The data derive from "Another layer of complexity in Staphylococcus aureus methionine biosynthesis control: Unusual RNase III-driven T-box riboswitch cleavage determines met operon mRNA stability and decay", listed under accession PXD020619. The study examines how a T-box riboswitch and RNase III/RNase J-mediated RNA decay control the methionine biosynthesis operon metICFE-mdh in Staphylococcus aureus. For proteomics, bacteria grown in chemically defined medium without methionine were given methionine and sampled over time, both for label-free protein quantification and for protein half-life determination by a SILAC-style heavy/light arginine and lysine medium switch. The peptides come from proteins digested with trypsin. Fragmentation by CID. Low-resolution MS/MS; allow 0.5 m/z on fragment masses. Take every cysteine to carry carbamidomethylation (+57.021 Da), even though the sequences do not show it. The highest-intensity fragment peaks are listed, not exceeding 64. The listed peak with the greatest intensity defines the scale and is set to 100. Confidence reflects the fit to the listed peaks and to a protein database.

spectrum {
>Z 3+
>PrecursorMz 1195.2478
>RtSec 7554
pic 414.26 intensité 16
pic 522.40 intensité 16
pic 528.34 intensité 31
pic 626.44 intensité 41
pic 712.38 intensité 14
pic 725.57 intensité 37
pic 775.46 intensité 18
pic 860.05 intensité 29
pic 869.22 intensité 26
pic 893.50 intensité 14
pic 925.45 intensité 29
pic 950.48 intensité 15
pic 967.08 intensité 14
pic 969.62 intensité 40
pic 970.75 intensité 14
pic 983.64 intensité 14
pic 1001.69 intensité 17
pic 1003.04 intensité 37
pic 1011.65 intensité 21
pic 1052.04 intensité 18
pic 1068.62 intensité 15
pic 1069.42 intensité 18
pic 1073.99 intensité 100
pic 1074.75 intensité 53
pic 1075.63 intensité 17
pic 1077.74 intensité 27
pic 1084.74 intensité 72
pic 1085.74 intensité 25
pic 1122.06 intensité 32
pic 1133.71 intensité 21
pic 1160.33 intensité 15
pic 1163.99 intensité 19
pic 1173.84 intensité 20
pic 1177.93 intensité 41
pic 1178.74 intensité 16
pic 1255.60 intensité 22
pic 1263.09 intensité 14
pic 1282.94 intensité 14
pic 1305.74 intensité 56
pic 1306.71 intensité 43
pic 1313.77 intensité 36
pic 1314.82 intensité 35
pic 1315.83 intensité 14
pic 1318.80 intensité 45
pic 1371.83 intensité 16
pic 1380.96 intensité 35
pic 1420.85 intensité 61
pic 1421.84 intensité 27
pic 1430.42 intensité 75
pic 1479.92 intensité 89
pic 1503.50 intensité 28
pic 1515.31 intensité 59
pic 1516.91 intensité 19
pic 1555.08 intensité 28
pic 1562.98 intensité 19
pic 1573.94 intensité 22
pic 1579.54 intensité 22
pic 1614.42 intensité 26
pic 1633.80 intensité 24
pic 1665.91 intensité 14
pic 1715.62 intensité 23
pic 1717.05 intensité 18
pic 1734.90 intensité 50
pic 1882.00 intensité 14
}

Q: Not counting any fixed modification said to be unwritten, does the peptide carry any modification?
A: Yes, a heavy SILAC label on K1 and a heavy SILAC label on K32.

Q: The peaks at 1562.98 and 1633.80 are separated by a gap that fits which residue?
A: The distance between the peaks is 70.82, which fits the residue mass of alanine (A), 71.04.

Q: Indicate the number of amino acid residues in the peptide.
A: Residues: 32.

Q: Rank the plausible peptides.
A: K(+8.01)VDLDTHAITDQIDYLTADEEDSYVVAQANSK(+8.01) (0.99)

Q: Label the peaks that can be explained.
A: 626.44: y6 | 725.57: y7 | 869.22: b15^2 | 925.45: b16^2 | 983.64: b9-H2O | 1001.69: b9 | 1011.65: b18^2 | 1069.42: b19^2 | 1074.75: y10 | 1075.63: y10 isotope | 1084.74: b10-H2O | 1133.71: b20^2 | 1255.60: b22^2 | 1318.80: y12 | 1371.83: b24-H2O^2 | 1380.96: b24^2 | 1430.42: b25^2 | 1479.92: b26^2 | 1503.50: y27^2 | 1515.31: b27^2 | 1562.98: y14 | 1573.94: b14 | 1579.54: b28^2 | 1633.80: y15 | 1665.91: y30-H2O^2 | 1715.62: b31^2 or y31-H2O^2 | 1734.90: y16

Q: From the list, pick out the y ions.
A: y6, y7, y10, y12, y14, y15, y16 and y27.

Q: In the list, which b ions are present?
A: b9, b14, b15, b16, b18, b19, b20, b22, b24, b25, b26, b27 and b28.

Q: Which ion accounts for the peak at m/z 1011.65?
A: m/z 1011.65 represents b18^2, namely the first 18 residues (KVDLDTHAITDQIDYLTA), charge 2+.

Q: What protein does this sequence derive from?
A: DNA-directed RNA polymerase subunit beta (rpoB, A6QEJ4), residues 548 to 579.